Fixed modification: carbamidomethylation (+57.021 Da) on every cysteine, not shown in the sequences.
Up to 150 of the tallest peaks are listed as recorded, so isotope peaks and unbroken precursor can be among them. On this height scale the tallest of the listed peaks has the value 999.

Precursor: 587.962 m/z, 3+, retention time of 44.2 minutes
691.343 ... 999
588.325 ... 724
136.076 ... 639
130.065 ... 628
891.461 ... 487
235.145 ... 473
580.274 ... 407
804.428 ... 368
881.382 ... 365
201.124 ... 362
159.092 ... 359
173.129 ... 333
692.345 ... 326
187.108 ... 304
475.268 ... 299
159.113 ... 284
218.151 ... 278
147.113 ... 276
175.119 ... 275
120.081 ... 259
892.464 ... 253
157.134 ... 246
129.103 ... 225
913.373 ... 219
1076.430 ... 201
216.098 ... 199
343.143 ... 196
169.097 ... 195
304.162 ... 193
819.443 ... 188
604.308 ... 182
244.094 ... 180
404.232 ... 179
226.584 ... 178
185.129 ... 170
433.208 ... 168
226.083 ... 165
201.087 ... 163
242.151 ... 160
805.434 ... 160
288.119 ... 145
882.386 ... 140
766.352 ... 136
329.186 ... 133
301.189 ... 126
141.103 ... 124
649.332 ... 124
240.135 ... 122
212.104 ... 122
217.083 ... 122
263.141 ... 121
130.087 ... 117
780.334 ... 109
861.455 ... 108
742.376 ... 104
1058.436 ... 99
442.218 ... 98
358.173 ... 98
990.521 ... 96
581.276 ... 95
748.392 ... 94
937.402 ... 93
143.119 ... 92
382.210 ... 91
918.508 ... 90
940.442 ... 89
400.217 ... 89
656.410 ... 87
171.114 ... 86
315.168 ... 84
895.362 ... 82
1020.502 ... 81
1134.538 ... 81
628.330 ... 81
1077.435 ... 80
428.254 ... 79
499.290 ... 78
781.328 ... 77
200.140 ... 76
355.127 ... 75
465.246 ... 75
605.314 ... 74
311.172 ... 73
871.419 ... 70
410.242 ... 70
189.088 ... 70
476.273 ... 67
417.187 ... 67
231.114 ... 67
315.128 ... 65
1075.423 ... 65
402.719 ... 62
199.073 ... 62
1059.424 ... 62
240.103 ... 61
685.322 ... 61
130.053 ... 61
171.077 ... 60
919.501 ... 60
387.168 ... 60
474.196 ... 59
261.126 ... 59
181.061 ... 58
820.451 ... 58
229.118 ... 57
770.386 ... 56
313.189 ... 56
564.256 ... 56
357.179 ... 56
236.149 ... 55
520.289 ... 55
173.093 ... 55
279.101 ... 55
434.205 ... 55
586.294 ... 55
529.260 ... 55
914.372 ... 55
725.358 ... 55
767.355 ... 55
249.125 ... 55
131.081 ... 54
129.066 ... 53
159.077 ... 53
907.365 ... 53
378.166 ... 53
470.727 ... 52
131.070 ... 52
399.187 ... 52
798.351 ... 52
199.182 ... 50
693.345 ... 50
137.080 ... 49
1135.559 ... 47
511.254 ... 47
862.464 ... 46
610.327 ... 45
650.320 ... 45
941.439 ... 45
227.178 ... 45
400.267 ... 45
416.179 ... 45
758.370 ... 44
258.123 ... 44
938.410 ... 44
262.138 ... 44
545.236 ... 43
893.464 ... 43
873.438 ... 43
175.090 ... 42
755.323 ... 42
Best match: VSAGLAENQ(+0.98)SLSEAWAK
Est. probability: 0.95
Other possibilities: n/a
Calculated mass: 1760.8581 Da; Matched intensity: 39%; Cleavages seen: 14 of 16; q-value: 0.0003; Organism: Arabidopsis thaliana; Measured neutral mass: 1760.864 Da; Stretches of unproven order: V1-S2, A3-G4
Annotated peaks: y(1)-18 = 129.103; y(1)-17 = 130.087; y(1) = 147.113; imm W = 159.092; a(2) = 159.113; b(2)-18 = 169.097; b(2) = 187.108; y(2)-18 = 200.140; y(2)-17 = 201.124; int. SAG = 216.098; y(2) = 218.151; b(3)-18 = 240.135; int. AGL = 242.151; int. SEA = 288.119; int. AGLA = 313.189; b(4) = 315.168; int. SAGL = 329.186; int. EAW = 387.168; y(7)^2 = 402.719; y(3) = 404.232; b(5)-18 = 410.242; b(5) = 428.254; y(4) = 475.268; y(4) 13C = 476.273; b(6) = 499.290; y(5)-18 = 586.294; y(5) = 604.308; y(5) 13C = 605.314; b(7)-18 = 610.327; b(7) = 628.330; y(6) = 691.343; y(6) 13C = 692.345; y(6) 13C2 = 693.345; b(8)-17 = 725.358; b(8) = 742.376; y(7) = 804.428; y(7) 13C = 805.434; b(9) = 871.419; y(8) = 891.461; y(8) 13C = 892.464; y(8) 13C2 = 893.464; b(10)-18 = 940.442; b(10)-18 13C = 941.439; y(9) = 1020.502; y(10) = 1134.538

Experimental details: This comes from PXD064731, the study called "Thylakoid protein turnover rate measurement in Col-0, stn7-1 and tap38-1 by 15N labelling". The sample originates from Arabidopsis thaliana. Sample conditions: strain: Col-0; genotype: wild type; treatment: 15N metabolic labelling. Proteolytic enzyme: trypsin. Fragmentation: HCD; instrument: Orbitrap Exploris 240.